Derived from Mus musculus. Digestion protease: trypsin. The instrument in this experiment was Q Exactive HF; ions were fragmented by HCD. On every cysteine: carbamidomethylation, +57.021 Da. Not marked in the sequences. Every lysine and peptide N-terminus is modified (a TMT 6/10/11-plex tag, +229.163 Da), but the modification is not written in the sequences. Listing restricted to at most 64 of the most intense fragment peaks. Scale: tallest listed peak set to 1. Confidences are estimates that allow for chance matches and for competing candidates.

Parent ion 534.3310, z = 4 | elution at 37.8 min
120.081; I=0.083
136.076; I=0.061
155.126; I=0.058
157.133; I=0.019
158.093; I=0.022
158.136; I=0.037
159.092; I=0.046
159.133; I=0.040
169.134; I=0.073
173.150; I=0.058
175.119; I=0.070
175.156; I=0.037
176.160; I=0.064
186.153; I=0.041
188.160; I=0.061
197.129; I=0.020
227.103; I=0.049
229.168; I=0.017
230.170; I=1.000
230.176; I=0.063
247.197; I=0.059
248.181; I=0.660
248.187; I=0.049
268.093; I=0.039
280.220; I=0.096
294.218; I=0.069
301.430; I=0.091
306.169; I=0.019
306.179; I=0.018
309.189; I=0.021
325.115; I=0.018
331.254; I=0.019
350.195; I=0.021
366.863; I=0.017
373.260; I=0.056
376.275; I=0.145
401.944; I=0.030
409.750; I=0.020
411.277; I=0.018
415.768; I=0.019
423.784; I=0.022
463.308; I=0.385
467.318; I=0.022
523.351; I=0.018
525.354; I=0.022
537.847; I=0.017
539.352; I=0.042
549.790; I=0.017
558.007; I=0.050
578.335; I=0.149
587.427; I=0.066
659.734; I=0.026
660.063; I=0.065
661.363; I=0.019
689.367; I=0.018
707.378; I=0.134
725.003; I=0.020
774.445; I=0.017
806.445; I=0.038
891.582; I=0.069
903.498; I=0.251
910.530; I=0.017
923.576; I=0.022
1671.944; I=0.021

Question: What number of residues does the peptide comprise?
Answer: 10 residues in total.

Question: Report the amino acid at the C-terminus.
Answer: Lysine [K].

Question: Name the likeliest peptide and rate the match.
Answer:
1. KWTKPVEDSK | very high, 99%

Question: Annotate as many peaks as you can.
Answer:
159.09	imm W
230.17	cleaved tag
294.22	b1++
376.28	y1
411.28	b4+++
463.31	y2
558.01	b8+++
578.34	y3
587.43	b1
689.37	y4-H2O
707.38	y4
774.45	y9++
806.45	y5
903.50	y6